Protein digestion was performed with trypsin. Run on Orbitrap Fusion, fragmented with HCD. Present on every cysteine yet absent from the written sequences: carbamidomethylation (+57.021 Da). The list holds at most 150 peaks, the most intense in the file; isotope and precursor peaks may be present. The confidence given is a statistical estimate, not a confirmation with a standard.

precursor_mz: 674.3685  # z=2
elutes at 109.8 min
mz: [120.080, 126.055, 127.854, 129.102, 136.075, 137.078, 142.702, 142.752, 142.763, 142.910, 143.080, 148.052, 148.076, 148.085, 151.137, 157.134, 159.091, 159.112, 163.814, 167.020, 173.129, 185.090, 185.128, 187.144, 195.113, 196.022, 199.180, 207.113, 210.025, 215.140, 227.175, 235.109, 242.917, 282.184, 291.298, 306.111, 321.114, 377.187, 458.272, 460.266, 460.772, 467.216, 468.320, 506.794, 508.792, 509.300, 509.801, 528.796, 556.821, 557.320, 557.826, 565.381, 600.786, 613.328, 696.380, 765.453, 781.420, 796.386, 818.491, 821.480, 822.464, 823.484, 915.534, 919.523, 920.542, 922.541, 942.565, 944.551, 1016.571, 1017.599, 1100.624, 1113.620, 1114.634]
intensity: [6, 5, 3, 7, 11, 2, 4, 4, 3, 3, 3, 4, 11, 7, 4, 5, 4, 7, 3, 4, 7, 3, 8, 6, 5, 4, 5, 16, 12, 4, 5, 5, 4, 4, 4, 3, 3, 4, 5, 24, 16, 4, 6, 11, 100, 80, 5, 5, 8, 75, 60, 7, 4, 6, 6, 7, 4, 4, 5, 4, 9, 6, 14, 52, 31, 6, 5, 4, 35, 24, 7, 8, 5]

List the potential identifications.
SFPPPGPAEGLLR(+10.01)
Reliability: almost certain, 99%

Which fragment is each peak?
120.080 Imm-F | 185.128 y1 | 195.113 internal PP | 199.180 internal LL-CO | 207.113 a2 | 227.175 internal LL | 235.109 b2 | 460.266 y9 2+ | 460.772 y9 2+ M+1 | 468.320 y4 | 508.792 y10 2+ | 557.320 y11 2+ | 557.826 y11 2+ M+1 | 765.453 y7 | 822.464 y8 | 919.523 y9 | 1016.571 y10 | 1113.620 y11

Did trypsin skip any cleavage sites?
None were missed.

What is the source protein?
Methylosome subunit pICln (CLNS1A, P54105), residues 6 to 18.

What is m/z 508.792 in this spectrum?
What appears at m/z 508.792 is y10 2+, namely the last 10 residues (PPGPAEGLLR), charge 2+.